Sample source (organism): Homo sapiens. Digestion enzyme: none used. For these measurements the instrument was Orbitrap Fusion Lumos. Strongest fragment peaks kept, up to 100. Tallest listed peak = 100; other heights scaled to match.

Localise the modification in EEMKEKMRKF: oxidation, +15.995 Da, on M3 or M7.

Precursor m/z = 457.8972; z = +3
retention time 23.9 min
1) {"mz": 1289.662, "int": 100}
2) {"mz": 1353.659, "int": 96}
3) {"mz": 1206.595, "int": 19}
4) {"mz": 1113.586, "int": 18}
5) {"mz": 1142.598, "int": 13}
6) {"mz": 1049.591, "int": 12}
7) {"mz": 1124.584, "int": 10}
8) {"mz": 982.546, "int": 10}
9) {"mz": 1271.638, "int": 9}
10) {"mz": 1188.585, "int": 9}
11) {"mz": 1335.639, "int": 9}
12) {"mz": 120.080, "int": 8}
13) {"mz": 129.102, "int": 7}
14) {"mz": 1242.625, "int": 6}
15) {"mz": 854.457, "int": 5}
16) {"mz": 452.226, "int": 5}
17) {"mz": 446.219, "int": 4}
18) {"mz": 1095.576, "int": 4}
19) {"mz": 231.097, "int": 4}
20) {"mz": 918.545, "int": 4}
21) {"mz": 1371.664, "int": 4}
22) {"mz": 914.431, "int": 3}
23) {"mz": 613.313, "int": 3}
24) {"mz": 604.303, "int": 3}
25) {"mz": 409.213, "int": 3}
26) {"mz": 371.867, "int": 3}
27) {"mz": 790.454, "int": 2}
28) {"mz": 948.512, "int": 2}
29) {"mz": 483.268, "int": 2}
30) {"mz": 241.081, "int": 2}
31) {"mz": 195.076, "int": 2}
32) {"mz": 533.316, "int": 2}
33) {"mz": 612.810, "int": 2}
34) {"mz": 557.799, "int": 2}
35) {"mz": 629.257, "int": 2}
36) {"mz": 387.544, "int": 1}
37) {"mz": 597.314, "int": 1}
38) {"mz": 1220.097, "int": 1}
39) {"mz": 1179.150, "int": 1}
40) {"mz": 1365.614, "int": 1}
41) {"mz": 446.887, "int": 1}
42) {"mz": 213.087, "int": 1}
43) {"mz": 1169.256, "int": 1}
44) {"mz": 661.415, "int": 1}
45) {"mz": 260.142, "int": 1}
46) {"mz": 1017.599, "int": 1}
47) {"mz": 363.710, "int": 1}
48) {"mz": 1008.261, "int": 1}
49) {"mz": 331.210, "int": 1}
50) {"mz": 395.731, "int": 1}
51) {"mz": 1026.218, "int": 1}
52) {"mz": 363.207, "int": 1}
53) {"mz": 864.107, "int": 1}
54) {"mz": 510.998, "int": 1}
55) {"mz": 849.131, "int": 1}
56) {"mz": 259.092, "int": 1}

M7 bears the modification, and the peptide is EEMKEKM[Oxidation]RKF. It is M7, and not M3, that fits y4 at 597.314, y6 at 854.457 and y7 at 982.546.

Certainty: almost certain, 99%
Peak identities: imm(F) at 120.080 | a2 at 231.097 | b2-H2O at 241.081 | b2 at 259.092 | y5-CH4SO^2+ at 331.210 | y5^2+ at 363.207 | y8^3+ at 371.867 | parent-NH3^3+ at 452.226 | y7-NH3^2+ at 483.268 | y4-CH4SO at 533.316 | y4 at 597.314 | y9-H2O^2+ at 612.810 | y9-NH3^2+ at 613.313 | b5-H2O at 629.257 | y5-CH4SO at 661.415 | y6-CH4SO at 790.454 | y6 at 854.457 | y7-CH4SO at 918.545 | y7 at 982.546 | y8-CH4SO at 1049.591 | y8-H2O at 1095.576 | y8 at 1113.586 | b9-CH4SO at 1142.598 | b9-H2O at 1188.585 | b9 at 1206.595 | y9 at 1242.625 | parent at 1371.664